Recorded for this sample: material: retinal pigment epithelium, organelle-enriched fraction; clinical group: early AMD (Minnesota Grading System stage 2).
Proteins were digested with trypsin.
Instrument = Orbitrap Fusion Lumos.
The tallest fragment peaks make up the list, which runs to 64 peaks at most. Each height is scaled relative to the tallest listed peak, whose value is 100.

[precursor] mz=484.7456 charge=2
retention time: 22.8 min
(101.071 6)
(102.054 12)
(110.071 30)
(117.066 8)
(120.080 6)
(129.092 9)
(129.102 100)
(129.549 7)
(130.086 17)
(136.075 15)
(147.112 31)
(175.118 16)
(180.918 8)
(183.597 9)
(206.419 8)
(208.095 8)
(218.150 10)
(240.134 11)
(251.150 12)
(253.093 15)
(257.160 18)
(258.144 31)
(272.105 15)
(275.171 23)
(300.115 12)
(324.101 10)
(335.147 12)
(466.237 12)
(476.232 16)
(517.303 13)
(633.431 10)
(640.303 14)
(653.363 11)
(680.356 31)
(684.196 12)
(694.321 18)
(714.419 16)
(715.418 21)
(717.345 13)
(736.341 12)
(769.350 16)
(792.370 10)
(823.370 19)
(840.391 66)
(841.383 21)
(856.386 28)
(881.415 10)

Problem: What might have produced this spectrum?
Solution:
* KC[+57.0215]YLEQK | 0.99

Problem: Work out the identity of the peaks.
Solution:
| m/z | ion |
|---|---|
| 101.071 | imm(Q) |
| 102.054 | imm(E) |
| 129.102 | y1-H2O |
| 130.086 | y1-NH3 |
| 136.075 | imm(Y) |
| 147.112 | y1 |
| 257.160 | y2-H2O |
| 258.144 | y2-NH3 |
| 272.105 | b2-NH3 |
| 275.171 | y2 |
| 476.232 | precursor-NH3++ |
| 517.303 | y4 |
| 680.356 | y5 |
| 694.321 | b5 |
| 823.370 | y6-NH3 |
| 840.391 | y6 |